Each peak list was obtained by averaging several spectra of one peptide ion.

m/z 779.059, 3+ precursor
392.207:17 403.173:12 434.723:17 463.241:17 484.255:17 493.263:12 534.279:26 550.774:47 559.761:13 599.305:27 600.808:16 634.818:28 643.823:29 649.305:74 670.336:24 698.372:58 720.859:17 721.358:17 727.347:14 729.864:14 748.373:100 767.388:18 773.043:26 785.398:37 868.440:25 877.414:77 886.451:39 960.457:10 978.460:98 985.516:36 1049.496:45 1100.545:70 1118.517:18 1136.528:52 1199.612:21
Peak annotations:
- 392.207: y4
- 403.173: STVD internal
- 434.723: b9-H2O++
- 463.241: y5
- 484.255: b10-H2O++
- 493.263: b10++
- 534.279: y6
- 550.774: b11++
- 559.761: y12-H2O++
- 599.305: b6
- 634.818: b13-H2O++
- 643.823: b13++
- 649.305: y7
- 670.336: b14-H2O++
- 698.372: b7
- 720.859: b15-H2O++
- 721.358: b15-NH3++
- 729.864: b15++
- 748.373: y8
- 767.388: b8-H2O
- 773.043: p-H2O+++
- 785.398: b8
- 868.440: b9-H2O
- 877.414: y9
- 886.451: b9
- 960.457: y10-H2O
- 978.460: y10
- 985.516: b10
- 1049.496: y11
- 1100.545: b11
- 1118.517: y12-H2O
- 1136.528: y12
- 1199.612: b12
Interpretation: KGTSPQVSTVDVSATEVDAAGTSK - 99%
Mods: none
Elemental formula: C96H163N27O40
Theoretical neutral mass: 2334.1551 Da
Intensity explained: 97%
Bond coverage: 15 of 23
Order taken from the database: K1-Q6, G21-K24

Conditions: The biological source of the sample is Zea mays. Fragmentation used: CID.